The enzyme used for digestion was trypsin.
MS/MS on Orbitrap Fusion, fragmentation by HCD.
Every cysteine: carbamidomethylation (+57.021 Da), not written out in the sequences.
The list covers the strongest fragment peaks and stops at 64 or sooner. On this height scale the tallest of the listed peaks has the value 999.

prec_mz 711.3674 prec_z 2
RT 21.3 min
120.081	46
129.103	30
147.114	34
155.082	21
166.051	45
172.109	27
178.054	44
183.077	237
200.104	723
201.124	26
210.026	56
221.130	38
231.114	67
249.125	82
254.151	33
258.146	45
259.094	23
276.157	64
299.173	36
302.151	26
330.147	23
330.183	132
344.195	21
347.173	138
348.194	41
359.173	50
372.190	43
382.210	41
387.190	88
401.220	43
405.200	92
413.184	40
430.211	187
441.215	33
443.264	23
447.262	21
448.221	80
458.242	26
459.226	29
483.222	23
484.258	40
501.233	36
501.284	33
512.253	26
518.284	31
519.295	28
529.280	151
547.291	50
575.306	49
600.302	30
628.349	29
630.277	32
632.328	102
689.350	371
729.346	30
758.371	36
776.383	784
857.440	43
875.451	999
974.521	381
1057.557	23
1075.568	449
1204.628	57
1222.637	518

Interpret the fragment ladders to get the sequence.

The precursor is at m/z 711.3674, its charge is 2+, and its neutral mass is 1420.720 Da.

y ions read from the C-terminal end; the starting point is water plus a proton (19.018):
y1 147.114: +128.096 = K
y2 276.157: +129.043 = E
y3 405.200: +129.043 = E
y4 518.284: +113.084 = L/I
y5 575.306: +57.022 = G
y6 632.328: +57.022 = G
y7 689.350: +57.022 = G
y8 776.383: +87.033 = S
y9 875.451: +99.068 = V
y10 974.521: +99.070 = V
y11 1075.568: +101.047 = T
y12 1222.637: +147.069 = F
Last y ion to whole peptide (MH+): 199.09 = tentatively A + Q, order unknown

b ladder (N-terminus first), start = proton (1.007):
b2 200.104: +199.097 = tentatively A + Q, order unknown
b3 347.173: +147.069 = F
b4 448.221: +101.048 = T
b5 547.291: +99.070 = V

That gives <gap 199.097>FTVVSGGGLEEK; these steps do not settle the rest. L = Leu or Ile.

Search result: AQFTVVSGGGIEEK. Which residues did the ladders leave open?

AQ weighs 199.096, for the gap of 199.097.
The whole peptide comes to 1420.720 Da, against 1420.720 measured.

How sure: 99%
Assignments: y9 (875.451), y8 (776.383), b2 (200.104), y12 (1222.637), y11 (1075.568), y10 (974.521), y7 (689.350), b2-NH3 (183.077), b4-H2O (430.211), b5-H2O (529.280), b3 (347.173), FTV-H2O internal (330.183), y6 (632.328), y3 (405.200), y3-H2O (387.190), FT internal (249.125), b4 (448.221), FT-H2O internal (231.114), y2 (276.157), y12-H2O (1204.628), b5 (547.291), y5 (575.306), immonium F (120.081), y2-H2O (258.146), y9-H2O (857.440), FTV internal (348.194), FT-CO internal (221.130), y8-H2O (758.371), y1 (147.114), y4 (518.284), y1-H2O (129.103), b6-H2O (628.349), a5 (519.295), a2 (172.109), TV internal (201.124), y11-H2O (1057.557), b3-NH3 (330.147), EE internal (259.094), FTVV internal (447.262)